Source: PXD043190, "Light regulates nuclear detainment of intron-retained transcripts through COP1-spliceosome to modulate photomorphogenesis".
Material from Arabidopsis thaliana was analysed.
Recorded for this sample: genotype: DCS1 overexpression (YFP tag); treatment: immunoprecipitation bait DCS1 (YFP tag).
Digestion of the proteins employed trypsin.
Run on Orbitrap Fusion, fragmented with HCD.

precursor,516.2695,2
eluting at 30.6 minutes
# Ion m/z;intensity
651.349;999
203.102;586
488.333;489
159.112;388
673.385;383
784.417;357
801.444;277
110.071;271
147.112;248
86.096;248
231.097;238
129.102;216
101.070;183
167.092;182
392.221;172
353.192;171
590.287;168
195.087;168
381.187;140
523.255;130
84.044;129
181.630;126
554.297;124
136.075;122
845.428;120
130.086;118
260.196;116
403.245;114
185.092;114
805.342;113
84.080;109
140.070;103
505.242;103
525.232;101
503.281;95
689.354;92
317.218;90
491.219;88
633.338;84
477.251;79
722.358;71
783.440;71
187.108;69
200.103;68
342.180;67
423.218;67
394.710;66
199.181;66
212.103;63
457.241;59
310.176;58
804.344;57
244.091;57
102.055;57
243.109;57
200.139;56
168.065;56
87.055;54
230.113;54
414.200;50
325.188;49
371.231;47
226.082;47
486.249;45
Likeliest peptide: TEQGLNELK - 98%
Modifications: none; Formula: C43H74N12O17; Precursor mass error: -4.9 ppm; Precursor neutral mass: 1030.524 Da
Assigned peaks:
a2 203.102
y6 673.385
y7-NH3 784.417
y7 801.444
y1 147.112
imm. L/I 86.096
b2 231.097
y1-H2O 129.102
imm. Q 101.070
y7-H2O^2 392.221
imm. E-H2O 84.044
y1-NH3 130.086
y2 260.196
imm. K-NH3 84.080
y4 503.281
y7-H2O 783.440
imm. E 102.055
imm. N 87.055
internal GLNE 414.200
y3-H2O 371.231
y4-NH3 486.249
Probable second peptide in the scan: GATLVVSGDGR (2+), giving b3 230.113, y5 491.219, y6 590.287, y7 689.354